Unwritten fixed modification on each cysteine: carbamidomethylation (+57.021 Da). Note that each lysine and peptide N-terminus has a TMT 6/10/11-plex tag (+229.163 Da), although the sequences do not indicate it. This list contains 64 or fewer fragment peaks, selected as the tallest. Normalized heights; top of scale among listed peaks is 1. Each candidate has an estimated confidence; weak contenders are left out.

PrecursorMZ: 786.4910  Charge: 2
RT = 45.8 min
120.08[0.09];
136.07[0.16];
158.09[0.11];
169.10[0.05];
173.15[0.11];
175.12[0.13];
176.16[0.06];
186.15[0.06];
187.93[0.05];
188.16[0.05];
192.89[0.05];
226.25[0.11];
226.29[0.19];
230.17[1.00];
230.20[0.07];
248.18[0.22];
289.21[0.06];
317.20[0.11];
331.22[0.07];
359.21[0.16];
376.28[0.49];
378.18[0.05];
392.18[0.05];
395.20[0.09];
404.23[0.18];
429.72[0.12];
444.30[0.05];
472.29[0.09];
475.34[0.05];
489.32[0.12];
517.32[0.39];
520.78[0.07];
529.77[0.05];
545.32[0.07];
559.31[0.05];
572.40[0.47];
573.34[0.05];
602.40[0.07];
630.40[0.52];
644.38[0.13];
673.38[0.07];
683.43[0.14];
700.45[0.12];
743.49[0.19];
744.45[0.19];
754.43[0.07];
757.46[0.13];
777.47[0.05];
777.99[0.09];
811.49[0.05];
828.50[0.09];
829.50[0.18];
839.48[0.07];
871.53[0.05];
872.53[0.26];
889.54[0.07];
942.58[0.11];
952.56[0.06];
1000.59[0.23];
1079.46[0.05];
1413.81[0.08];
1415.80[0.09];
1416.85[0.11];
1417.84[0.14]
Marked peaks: 376.28 [y1] | 475.34 [y2] | 572.40 [y3] | 700.45 [y4] | 829.50 [y5] | 942.58 [y6] | 317.20 [b1] | 404.23 [b2] | 517.32 [b3] | 630.40 [b4] | 743.49 [b5] | 872.53 [b6] | 1000.59 [b7] | 683.43 [y4-NH3] | 811.49 [y5-H2O] | 289.21 [a1] | 489.32 [a3] | 777.99 [prec-NH3++] | 230.17 [whole tag]
Call: SSLLIEQPVK
Certainty: firm
Other contenders: nothing close
Molecular formula: C66[13C]8H128N14[15N]2O20
Theoretical neutral mass: 1570.9700 Da
Explained intensity: 55%
Bond coverage: 9 of 9
Protein match: Polyhomeotic-like protein 3 (PHC3, Q8NDX5)
Residues: 723-732
Taxon: Homo sapiens
Measured neutral mass: 1570.967 Da
Residues whose order the peaks leave open: none

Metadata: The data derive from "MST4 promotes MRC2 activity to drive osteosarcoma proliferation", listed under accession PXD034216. Taxon: Homo sapiens. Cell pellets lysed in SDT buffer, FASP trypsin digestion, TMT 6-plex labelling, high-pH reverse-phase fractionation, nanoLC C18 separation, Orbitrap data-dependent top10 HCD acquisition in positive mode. Cleavage enzyme: trypsin. MS2 spectra: HCD, acquired on Orbitrap Fusion.